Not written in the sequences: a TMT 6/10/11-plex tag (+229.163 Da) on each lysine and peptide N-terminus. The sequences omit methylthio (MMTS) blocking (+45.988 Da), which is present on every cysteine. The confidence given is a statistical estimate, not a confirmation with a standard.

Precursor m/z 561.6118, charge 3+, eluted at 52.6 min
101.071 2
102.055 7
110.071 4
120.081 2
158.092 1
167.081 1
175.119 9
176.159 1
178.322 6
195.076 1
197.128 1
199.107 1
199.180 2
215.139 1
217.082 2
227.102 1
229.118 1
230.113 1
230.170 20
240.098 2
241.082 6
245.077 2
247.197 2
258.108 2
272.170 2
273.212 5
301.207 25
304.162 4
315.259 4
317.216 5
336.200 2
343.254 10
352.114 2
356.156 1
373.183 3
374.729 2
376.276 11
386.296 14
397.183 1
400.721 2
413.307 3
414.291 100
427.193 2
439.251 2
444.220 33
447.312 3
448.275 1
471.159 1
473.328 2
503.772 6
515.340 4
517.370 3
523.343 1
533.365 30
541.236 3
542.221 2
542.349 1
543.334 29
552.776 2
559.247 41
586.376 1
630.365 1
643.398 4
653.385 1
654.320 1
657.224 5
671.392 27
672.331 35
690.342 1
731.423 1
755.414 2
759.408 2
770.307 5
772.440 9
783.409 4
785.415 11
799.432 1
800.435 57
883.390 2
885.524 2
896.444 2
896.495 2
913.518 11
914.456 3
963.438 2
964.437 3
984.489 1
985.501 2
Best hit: IAEQELLDAS[Phospho]ER
Match confidence: 99%
PTMs: phosphorylation on S10
Chemical formula: C65[13C]4H117N17[15N]O28P
Calculated mass: 1681.8127 Da
Mass error: +0.5 ppm
Bonds covered: 10 of 11
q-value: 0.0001
Observed mass: 1681.814 Da
Residues whose order the peaks leave open: D8-A9
Fragment assignments: b2 at 414.291; b5 at 800.435; y5-98 at 559.247; y6-98 at 672.331; y4-98 at 444.220; b3 at 543.334; b4 at 671.392; whole tag at 230.170; a2 at 386.296; b6 at 913.518; y7-98 at 785.415; b1 at 343.254; a5 at 772.440; y1 at 175.119; imm. E at 102.055; y6 at 770.307; y5 at 657.224; y2 at 304.162; a4 at 643.398; b5-17 at 783.409; a1 at 315.259; a3 at 515.340; y8-98 at 914.456; y3-98 at 373.183; int(EQ-18) at 240.098; int(EQ) at 258.108; imm. Q at 101.071; a6 at 885.524; y7 at 883.390; b6-17 at 896.495; y1-17 at 158.092; int(LD) at 229.118; int(EQ-28) at 230.113; b4-18 at 653.385; y3 at 471.159

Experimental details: The sample comes from Mus musculus. The sample: strain: C57BL/6J; material: quadriceps muscle; extract: TiO2 phosphopeptide enrichment (acetyl-lysine flow-through); sex: male; mixed groups: young, aged, aged + Corylin, pooled reference. The digest was prepared with trypsin. Note that the instrument was Orbitrap Fusion Lumos.